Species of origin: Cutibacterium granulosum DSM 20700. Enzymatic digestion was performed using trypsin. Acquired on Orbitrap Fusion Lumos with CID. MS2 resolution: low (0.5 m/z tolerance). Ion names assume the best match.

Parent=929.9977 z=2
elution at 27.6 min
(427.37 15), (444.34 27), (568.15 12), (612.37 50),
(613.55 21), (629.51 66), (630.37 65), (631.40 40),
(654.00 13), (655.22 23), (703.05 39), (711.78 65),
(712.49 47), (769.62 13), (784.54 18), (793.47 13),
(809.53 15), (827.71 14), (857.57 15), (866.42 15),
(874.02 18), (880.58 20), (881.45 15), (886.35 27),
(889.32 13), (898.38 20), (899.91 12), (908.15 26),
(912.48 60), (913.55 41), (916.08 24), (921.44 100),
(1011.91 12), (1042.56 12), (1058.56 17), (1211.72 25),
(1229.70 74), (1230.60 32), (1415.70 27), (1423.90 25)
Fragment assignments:
  427.37 y3-NH3
  444.34 y3
  612.37 y5-H2O
  613.55 y5-H2O+i
  703.05 y13-H2O^2
  711.78 y13^2
  769.62 y14^2
  898.38 b9-H2O
  921.44 p-H2O^2
  1042.56 y9
  1211.72 y11-NH3 or b12-H2O
  1229.70 b12
  1230.60 b12+i
  1415.70 b14
Rank 1: LHADGHSVVVVDADLRR - strong, 90%
Mods: none
Formula: C79H131N27O25
Precursor mass error: -0.1 ppm
Share of listed intensity explained: 44%
Bond coverage: 5 of 16
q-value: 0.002
Measured neutral mass: 1857.981 Da
Order not fixed by the main ion series: L1-A3, G5-V8, V9-D12, A13-D14, L15-R17